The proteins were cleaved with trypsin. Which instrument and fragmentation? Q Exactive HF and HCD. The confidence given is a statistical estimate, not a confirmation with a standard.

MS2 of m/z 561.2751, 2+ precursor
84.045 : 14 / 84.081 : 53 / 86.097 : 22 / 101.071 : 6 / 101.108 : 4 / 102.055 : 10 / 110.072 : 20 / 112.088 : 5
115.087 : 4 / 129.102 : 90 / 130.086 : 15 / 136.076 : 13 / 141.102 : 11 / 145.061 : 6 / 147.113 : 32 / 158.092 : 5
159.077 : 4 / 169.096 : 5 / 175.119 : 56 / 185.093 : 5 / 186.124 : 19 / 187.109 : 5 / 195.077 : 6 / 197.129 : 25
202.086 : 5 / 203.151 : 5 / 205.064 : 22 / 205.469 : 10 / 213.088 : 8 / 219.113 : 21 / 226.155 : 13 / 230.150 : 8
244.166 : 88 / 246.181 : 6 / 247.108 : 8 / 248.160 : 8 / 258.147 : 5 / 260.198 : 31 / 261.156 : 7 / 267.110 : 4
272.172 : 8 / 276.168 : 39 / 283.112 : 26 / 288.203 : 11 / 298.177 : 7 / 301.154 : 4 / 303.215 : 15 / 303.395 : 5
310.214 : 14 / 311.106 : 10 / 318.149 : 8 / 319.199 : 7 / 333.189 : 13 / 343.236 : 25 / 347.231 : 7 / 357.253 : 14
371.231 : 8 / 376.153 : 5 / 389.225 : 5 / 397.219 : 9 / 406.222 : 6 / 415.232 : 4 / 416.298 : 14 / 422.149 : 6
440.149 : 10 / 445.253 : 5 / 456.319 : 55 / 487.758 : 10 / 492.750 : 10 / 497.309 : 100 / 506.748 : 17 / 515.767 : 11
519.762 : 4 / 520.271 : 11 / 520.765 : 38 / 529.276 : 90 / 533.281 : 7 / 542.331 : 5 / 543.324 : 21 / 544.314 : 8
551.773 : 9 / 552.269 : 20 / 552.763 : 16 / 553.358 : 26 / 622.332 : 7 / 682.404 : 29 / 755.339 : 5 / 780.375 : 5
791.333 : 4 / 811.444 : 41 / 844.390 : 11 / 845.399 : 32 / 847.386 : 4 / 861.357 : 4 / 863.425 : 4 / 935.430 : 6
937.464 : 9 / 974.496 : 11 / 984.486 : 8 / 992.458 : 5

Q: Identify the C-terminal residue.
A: That is arginine (R).

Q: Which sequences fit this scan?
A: M[Oxidation]YEEHLKR
Confidence in the match: 0.99

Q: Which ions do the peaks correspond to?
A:
- immonium E-H2O, 84.05
- immonium K-NH3, 84.08
- immonium L/I, 86.10
- immonium K, 101.11
- immonium E, 102.06
- immonium H, 110.07
- immonium R-NH3, 112.09
- immonium Y, 136.08
- y1-NH3, 158.09
- y1, 175.12
- b2-CH4SO, 247.11
- a2, 283.11
- y2, 303.22
- b2, 311.11
- y5-NH3++, 333.19
- b3-CH4SO, 376.15
- y6-H2O++, 397.22
- y6++, 406.22
- y3, 416.30
- b3, 440.15
- y7++, 487.76
- prec-CH4SO++, 529.28
- prec-H2O++, 552.27
- prec-NH3++, 552.76
- y4, 553.36
- y5, 682.40
- b6-CH4SO, 755.34
- y6, 811.44
- y7, 974.50

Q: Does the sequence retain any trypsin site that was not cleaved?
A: 1 in total, after K7.

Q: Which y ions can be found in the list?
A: y1, y2, y3, y4, y5, y6 and y7.

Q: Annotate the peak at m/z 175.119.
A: m/z 175.119: y1, the last residue (R), charge 1+.

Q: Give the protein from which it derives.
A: Enhancer of rudimentary homolog (ERH, P84090), residues 35 to 42.